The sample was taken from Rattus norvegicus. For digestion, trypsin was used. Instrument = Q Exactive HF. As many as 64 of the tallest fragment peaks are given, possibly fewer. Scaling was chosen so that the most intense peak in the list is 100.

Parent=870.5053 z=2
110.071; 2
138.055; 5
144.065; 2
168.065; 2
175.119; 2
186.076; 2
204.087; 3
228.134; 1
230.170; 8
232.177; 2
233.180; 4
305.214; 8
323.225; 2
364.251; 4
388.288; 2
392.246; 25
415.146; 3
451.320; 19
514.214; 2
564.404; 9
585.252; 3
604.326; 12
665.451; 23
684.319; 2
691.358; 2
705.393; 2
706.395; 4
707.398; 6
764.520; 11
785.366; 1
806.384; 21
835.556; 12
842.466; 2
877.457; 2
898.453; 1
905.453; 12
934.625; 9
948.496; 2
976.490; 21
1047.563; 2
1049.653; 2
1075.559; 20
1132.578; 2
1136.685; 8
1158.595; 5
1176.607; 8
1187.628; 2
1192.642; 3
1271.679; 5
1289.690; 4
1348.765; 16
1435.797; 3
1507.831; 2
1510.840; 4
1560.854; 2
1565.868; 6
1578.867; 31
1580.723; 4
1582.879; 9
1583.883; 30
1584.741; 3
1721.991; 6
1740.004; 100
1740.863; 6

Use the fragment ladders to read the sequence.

Converting the precursor at m/z 870.5053 (2+) to neutral mass gives 1738.996 Da.

The y ions, taken from the C-terminus, build up from water plus a proton (19.018):
y1 451.320: +432.302 = K(+304.21)
y2 564.404: +113.084 = L/I
y3 665.451: +101.047 = T
y4 764.520: +99.069 = V
y5 835.556: +71.036 = A
y6 934.625: +99.069 = V
y7 1049.653: +115.028 = D
y8 1136.685: +87.032 = S
y10 1348.765: +212.080 = possibly D + P
How far from the last y ion to MH+? 391.24 = S with the terminal +304.21

b series, reading in from the N-terminus, initial value a proton (1.007):
b1 392.246: +391.239 = S with the terminal +304.21
b3 604.326: +212.080 = possibly D + P
b4 691.358: +87.032 = S
b5 806.384: +115.026 = D
b6 905.453: +99.069 = V
b7 976.490: +71.037 = A
b8 1075.559: +99.069 = V
b9 1176.607: +101.048 = T
b10 1289.690: +113.083 = L/I
From the final b ion to the full peptide (MH+, water subtracted): 432.30 = K(+304.21)

From these steps alone: (tmtpro)-S<212.080>SDVAVTLK(tmtpro). Read L as L or I.

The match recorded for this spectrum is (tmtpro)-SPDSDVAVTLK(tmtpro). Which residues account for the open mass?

The gap of 212.080 is PD, calculated 212.080.
The whole peptide comes to 1738.996 Da, against 1738.996 measured.

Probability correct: 0.99
Annotation: 305.21 is intact tag | 364.25 is a1+ | 392.25 is b1+ | 415.15 is internal PDSD | 451.32 is y1+ | 514.21 is internal PDSDV | 564.40 is y2+ | 585.25 is internal PDSDVA | 604.33 is b3+ | 665.45 is y3+ | 691.36 is b4+ | 764.52 is y4+ | 806.38 is b5+ | 835.56 is y5+ | 877.46 is a6+ | 905.45 is b6+ | 934.63 is y6+ | 948.50 is a7+ | 976.49 is b7+ | 1047.56 is a8+ | 1049.65 is y7+ | 1075.56 is b8+ | 1136.69 is y8+ | 1158.60 is b9-H2O+ | 1176.61 is b9+ | 1271.68 is b10-H2O+ | 1289.69 is b10+ | 1348.77 is y10+ | 1740.00 is precursor+